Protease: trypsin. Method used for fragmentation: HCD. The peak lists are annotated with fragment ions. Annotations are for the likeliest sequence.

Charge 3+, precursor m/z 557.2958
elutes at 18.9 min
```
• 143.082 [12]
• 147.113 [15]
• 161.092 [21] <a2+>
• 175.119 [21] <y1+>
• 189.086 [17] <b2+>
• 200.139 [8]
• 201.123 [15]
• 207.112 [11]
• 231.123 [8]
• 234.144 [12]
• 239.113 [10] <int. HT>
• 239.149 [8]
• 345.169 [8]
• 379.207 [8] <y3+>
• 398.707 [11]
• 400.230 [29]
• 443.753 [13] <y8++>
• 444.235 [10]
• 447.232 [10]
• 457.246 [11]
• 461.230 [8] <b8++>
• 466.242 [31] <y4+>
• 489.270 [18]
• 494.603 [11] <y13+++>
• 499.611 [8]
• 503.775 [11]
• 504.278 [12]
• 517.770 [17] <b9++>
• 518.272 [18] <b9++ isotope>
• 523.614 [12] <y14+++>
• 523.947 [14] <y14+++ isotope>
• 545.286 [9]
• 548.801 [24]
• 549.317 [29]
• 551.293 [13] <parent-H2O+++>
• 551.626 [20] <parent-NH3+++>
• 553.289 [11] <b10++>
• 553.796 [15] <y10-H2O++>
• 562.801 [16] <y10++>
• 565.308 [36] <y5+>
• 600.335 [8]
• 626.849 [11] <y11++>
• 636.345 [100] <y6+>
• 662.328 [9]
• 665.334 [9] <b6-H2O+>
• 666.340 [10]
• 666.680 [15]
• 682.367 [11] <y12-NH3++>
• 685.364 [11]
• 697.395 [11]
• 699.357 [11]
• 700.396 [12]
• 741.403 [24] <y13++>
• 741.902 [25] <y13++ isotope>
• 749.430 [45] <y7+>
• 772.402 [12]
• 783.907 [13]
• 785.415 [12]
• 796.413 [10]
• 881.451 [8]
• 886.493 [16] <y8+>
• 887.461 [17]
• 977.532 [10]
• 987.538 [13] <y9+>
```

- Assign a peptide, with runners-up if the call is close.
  {"TSTQKHTHLAVSFGR": "99%"}